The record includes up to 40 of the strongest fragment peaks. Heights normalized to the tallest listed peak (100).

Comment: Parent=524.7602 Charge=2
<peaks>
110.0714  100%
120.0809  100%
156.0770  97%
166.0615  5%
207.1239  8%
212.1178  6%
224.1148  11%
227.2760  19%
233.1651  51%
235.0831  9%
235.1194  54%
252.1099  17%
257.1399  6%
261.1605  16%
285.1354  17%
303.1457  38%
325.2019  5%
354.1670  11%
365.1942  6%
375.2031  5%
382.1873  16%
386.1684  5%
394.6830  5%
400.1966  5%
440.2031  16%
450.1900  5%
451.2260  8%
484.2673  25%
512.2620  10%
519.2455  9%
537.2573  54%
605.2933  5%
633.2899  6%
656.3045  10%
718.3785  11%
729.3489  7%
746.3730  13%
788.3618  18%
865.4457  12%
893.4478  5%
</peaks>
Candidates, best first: {"FLNHPHFH": 0.99}
Molecular formula: C51H65N15O10 | Calculated mass: 1047.5039 Da | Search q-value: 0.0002 | Cleavage: one end was not made by the enzyme
Ion assignments:
<peaks>
110.0714  100% <immonium H>
120.0809  100% <immonium F>
156.0770  97% <y1>
166.0615  5% <unassigned>
207.1239  8% <internal HP-CO>
212.1178  6% <unassigned>
224.1148  11% <internal NH-CO>
227.2760  19% <unassigned>
233.1651  51% <a2>
235.0831  9% <unassigned>
235.1194  54% <internal HP>
252.1099  17% <internal NH>
257.1399  6% <unassigned>
261.1605  16% <b2>
285.1354  17% <y2-H2O>
303.1457  38% <y2>
325.2019  5% <unassigned>
354.1670  11% <unassigned>
365.1942  6% <internal LNH>
375.2031  5% <b3>
382.1873  16% <internal PHF>
386.1684  5% <y6-NH3^2>
394.6830  5% <y6^2>
400.1966  5% <unassigned>
440.2031  16% <y3>
450.1900  5% <unassigned>
451.2260  8% <y7^2>
484.2673  25% <a4>
512.2620  10% <b4>
519.2455  9% <y4-H2O>
537.2573  54% <y4>
605.2933  5% <unassigned>
633.2899  6% <unassigned>
656.3045  10% <unassigned>
718.3785  11% <a6>
729.3489  7% <b6-NH3>
746.3730  13% <b6>
788.3618  18% <y6>
865.4457  12% <a7>
893.4478  5% <b7>
</peaks>

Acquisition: The digestion used trypsin. Acquired with HCD fragmentation.